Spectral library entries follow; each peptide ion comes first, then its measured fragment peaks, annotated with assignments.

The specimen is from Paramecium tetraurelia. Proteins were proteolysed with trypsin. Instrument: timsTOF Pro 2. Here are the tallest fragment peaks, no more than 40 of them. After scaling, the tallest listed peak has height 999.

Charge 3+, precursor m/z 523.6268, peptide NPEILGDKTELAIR
117.07,92
120.08,208
127.79,94
129.10,999
130.09,104
136.08,617
142.70,91
142.95,94
147.11,108
156.08,110
175.12,191 y1
185.16,139
191.12,90
195.08,145 b2-NH3
199.11,132
199.18,184
204.13,93
212.10,150 b2
215.14,218
226.12,152
227.10,217
235.02,91
300.15,122
307.09,154
350.17,455
359.24,364 y3
442.27,113
472.32,454 y4
501.77,128
558.32,125 y10^2
572.54,117
601.37,562 y5
612.81,117
666.35,193
670.88,142
702.41,927 y6
1002.57,206
1085.74,151
1165.79,155
1440.39,170
Certainty: very strong, 99%

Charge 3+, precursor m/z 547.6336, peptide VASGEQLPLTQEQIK
120.08,139
129.10,48 y1-H2O
130.09,34 y1-NH3
136.07,69
143.12,136 a2
145.06,33 int SG
147.11,46 y1
150.14,26
171.11,112 b2
183.15,134 int LP-CO
211.14,48 int LP
240.10,53
244.16,29
274.10,55 int SGE
350.93,68
351.93,19
368.94,36
386.95,37
402.16,68 int SGEQ
440.26,79
448.90,46
487.22,35
517.30,52 y4
554.26,36 b6-H2O
569.05,37
572.27,83 b6
645.35,47 y5
685.35,53 b7
746.40,483 y6
859.48,66 y7
938.53,79 y8-H2O
956.53,999 y8
1093.52,323
1631.11,56
1652.43,65
1675.35,55
Certainty: very strong, 99%

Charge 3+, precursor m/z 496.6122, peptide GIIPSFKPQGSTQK
217.10,44 int SF-H2O
233.16,31
235.11,90 int SF
239.18,31
257.16,20 y2-H2O
258.14,52 y2-NH3
263.10,96
275.17,50 y2
284.20,60 b3
314.15,52 int PSF-H2O
332.16,16 int PSF
356.72,20
388.25,23
391.16,62
402.21,78 y11^3
460.26,65 int PSFK
474.26,15
489.30,122
510.77,15 y9^2
520.27,14 y5
551.33,68
559.28,18
595.34,14
602.39,165
659.36,18 y12^2
705.37,12
713.42,92
727.37,17 y7-H2O
730.45,188
731.40,36
745.38,529 y7
828.44,17
845.47,255
846.46,25
873.48,57 y8
1020.55,29 y9
1105.65,17
1107.58,219 y10
1187.61,43 y11-NH3
1204.63,999 y11
Certainty: very strong, 99%